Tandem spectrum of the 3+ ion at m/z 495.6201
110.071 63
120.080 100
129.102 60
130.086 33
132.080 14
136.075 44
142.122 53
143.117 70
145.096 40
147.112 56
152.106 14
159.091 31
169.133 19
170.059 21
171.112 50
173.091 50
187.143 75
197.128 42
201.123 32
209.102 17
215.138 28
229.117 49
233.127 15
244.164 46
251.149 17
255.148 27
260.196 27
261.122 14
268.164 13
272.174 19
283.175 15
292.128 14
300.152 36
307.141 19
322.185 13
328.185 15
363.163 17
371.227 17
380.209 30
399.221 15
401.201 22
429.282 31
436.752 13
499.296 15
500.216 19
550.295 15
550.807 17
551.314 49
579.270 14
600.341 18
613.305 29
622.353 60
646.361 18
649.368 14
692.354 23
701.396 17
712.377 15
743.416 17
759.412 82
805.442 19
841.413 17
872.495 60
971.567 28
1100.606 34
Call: ITAVEVLHAYQIK
Match confidence: 0.99
Mods: none
Elemental formula: C69H113N17O19
Theoretical neutral mass: 1483.8399 Da
Precursor error: -0.9 ppm
Backbone bonds with an ion: 10 of 12
Neutral mass: 1483.838 Da
Ion assignments:
110.071	imm. H
129.102	y1-18
130.086	y1-17
136.075	imm. Y
147.112	y1
187.143	a2
197.128	b2-18
215.138	b2
260.196	y2
268.164	b3-18
300.152	internal AVE
322.185	internal LHA
328.185	internal VEV
363.163	internal AYQ
371.227	y3-17
380.209	y6^2
399.221	internal AVEV
401.201	internal TAVE
436.752	y7^2
550.807	y9^2
551.314	y4
600.341	y10^2
622.353	y5
759.412	y6
872.495	y7
971.567	y8
1100.606	y9

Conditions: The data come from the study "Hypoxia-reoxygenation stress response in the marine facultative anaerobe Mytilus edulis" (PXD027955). Organism(s): Mytilus edulis. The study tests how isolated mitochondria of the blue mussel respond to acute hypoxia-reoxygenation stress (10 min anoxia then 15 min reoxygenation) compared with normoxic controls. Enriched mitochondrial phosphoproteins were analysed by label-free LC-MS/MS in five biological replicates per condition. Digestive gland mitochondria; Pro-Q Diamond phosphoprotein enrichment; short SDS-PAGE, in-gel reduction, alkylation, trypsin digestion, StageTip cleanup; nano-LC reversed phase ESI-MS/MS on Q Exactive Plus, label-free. The sample: material: digestive gland mitochondria; extract: phosphoprotein enrichment; treatment: hypoxia-reoxygenation (10 min anoxia, 15 min reoxygenation). Digestion of the proteins employed trypsin.